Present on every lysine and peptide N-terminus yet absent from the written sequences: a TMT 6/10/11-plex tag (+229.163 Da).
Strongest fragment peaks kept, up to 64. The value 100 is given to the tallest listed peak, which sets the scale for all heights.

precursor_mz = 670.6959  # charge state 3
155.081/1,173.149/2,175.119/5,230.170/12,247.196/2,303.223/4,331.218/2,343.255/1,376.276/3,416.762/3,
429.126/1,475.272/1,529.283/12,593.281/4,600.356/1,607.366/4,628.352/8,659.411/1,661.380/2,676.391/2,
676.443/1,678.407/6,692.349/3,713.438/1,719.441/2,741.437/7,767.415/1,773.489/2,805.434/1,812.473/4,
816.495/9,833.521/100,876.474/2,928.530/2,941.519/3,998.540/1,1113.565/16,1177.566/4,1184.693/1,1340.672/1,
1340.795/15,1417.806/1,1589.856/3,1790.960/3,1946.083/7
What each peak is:
y5 833.52
b9-CH4SO 1113.57
b3-CH4SO 529.28
cleaved tag 230.17
y5-NH3 816.50
b4-CH4SO 628.35
b5-CH4SO 741.44
y1 175.12
b6-CH4SO 812.47
b9 1177.57
a1 303.22
b3 593.28
b4 692.35
b7-CH4SO 941.52
b1 331.22
y4-NH3 719.44
b6 876.47
b5 805.43
y11 1417.81
internal PGFK 659.41
b8-CH4SO 998.54
internal PG 155.08
Proposed sequence: TM[Oxidation]DVIAEGDPGFKR
Conf.: high, 99%
Runners-up: none
Molecular formula: C82[13C]8H146N20[15N]2O27S | Monoisotopic mass: 2009.0658 Da | Error: +0.1 ppm | Intensity explained: 75% | Backbone bonds with an ion: 7 of 13 | Precursor neutral mass: 2009.066 Da | Residues whose order the peaks leave open: M2-D3, E7-D9, P10-K13

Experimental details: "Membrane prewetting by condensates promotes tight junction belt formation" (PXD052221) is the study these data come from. Sample origin: Canis lupus familiaris. The sample: strain: MDCK-II. The digesting enzyme was trypsin. Data acquired on Orbitrap Fusion Lumos.